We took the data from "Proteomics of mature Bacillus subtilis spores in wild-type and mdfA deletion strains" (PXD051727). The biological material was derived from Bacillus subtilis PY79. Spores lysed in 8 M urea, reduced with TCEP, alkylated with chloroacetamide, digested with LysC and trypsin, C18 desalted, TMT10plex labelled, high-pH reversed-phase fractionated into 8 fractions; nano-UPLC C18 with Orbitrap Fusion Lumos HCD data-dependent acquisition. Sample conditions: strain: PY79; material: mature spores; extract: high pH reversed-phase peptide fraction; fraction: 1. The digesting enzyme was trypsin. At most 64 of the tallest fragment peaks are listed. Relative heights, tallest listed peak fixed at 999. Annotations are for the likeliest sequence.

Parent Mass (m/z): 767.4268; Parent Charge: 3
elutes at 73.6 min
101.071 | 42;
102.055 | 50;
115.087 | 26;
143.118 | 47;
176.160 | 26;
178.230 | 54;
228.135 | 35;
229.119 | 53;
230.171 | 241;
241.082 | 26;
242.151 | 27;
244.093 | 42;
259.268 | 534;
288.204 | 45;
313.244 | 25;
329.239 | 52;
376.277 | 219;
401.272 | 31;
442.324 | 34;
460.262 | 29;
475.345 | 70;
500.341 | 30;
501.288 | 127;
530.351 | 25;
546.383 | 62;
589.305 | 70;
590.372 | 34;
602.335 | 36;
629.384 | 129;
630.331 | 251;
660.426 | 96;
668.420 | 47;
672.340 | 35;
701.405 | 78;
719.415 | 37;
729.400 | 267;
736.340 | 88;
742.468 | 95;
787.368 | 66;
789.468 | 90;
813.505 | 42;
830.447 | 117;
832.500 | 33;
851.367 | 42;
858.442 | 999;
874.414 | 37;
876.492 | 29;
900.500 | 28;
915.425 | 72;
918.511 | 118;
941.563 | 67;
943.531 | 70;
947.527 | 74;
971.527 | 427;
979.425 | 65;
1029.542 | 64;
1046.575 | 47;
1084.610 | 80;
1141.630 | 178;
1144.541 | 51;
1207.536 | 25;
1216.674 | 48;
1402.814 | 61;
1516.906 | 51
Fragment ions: 376.277 [y1 +K[+229.1629]], 546.383 [y2 +K[+42.0106]], 660.426 [y3 +N], 789.468 [y4 +E], 918.511 [y5 +E], 1046.575 [y6 +Q], 1216.674 [y8 +GL], 900.500 [y13^2+], 329.239 [b1 +[+229.1629]-V], 501.288 [b3 +GD], 630.331 [b4 +E], 729.400 [b5 +V], 858.442 [b6 +E], 971.527 [b7 +I], 1084.610 [b8 +I], 1141.630 [b9 +G], 1029.542 [y6-17], 602.335 [a4], 701.405 [a5], 830.447 [a6], 943.531 [a7], 229.119 [internal EV], 242.151 [internal LQ], 244.093 [internal EN], 101.071 [imm(Q)], 102.055 [imm(E)], 143.118 [imm(K(ac))], 230.171 [tag ion]
Rank 1: [+229.1629]-VGDEVEIIGLQEENK[+42.0106]K[+229.1629], 90%
Calculated mass: 2299.2677 Da
Precursor mass error: -4.0 ppm
Protein match: Elongation factor Tu (tuf, P33166)
Residues: 240-255
Taxon: Bacillus subtilis
Order not fixed by the main ion series: G2-D3